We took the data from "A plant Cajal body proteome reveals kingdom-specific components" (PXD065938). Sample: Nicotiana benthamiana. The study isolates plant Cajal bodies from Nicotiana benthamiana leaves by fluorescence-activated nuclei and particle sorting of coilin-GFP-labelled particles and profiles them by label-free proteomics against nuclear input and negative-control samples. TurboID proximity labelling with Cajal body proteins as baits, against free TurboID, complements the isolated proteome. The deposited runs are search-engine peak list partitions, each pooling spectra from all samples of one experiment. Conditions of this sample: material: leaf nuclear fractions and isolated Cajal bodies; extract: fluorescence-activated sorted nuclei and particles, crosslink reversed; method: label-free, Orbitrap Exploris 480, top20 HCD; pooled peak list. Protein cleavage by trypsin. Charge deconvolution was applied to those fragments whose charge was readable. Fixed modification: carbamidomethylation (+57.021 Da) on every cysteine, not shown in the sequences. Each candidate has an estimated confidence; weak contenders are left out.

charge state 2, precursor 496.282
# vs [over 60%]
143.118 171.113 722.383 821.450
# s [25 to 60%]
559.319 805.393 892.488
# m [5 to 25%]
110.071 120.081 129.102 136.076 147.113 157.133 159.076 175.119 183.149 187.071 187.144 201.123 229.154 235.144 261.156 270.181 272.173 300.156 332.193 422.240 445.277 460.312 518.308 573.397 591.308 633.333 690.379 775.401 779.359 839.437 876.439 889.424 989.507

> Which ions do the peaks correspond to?
mz,ion
147.113,y1 +K
261.156,y2 +N
332.193,y3 +A
445.277,y4 +L
559.319,y5 +N
722.383,y6 +Y
821.450,y7 +V
892.488,y8 +A
171.113,b2 +VA
270.181,b3 +V
129.102,y1-H2O
143.118,a2
136.076,Y immonium

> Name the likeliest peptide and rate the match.
VAVYNLANK
Conf.: secure